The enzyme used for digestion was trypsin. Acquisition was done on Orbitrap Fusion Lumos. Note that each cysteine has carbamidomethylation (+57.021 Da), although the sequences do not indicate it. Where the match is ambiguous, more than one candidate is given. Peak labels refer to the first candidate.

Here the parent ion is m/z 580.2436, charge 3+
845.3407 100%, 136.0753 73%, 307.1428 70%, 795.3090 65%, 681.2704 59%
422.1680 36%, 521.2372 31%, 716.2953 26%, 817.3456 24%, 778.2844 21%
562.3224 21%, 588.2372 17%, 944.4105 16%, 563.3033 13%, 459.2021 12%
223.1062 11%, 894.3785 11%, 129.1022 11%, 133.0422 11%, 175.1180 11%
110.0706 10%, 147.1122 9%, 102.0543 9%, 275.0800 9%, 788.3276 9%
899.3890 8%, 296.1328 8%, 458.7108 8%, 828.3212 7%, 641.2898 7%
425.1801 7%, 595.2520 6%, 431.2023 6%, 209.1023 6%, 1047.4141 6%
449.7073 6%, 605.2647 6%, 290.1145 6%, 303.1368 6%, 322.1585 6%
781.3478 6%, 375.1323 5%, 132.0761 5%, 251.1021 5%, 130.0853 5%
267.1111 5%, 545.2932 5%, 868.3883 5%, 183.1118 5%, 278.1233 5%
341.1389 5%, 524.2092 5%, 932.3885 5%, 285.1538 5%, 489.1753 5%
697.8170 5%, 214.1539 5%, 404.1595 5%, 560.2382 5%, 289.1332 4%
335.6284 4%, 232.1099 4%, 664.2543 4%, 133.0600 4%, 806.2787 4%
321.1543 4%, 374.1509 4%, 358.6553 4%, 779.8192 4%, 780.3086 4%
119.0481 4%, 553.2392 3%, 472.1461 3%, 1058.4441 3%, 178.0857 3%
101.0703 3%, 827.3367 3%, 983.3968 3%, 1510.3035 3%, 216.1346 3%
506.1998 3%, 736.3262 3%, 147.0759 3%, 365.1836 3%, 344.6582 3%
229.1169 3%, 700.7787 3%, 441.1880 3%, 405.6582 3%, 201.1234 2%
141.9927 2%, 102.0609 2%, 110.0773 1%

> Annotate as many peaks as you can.
y1+: 147.1122
y2+: 307.1428
y3+: 422.1680
y4+: 521.2372
y5+: 681.2704
y5++: 341.1389
y6+: 795.3090
y7+: 894.3785
y13++: 788.3276
b2+: 251.1021
b4+: 459.2021
b5+: 588.2372
b6+: 716.2953
b6++: 358.6553
b7+: 845.3407
b8+: 944.4105
b9+: 1058.4441
y1-H2O+: 129.1022
y1-NH3+: 130.0853
y2-H2O+: 289.1332
y2-NH3+: 290.1145
y3-H2O+: 404.1595
y6-NH3+: 778.2844
y11-NH3++: 700.7787
y13-NH3++: 779.8192
b4-H2O+: 441.1880
b7-H2O+: 827.3367
b7-NH3+: 828.3212
a2+: 223.1062
a4+: 431.2023
a7+: 817.3456
internal EV-CO: 201.1234
internal AH: 209.1023
internal EV: 229.1169
internal NC: 275.0800
internal SAH-H2O: 278.1233
internal SAH: 296.1328
internal VNC: 374.1509
internal CVD: 375.1323
internal SAHE: 425.1801
internal NCVD: 489.1753
internal HEQE: 524.2092
imm Q: 101.0703
imm E: 102.0543
imm H: 110.0706
imm C(cam): 133.0422
imm Y: 136.0753

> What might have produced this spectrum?
YSAHEQEVNCVDCK [99%]

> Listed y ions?
y1, y2, y3, y4, y5, y6, y7 and y13.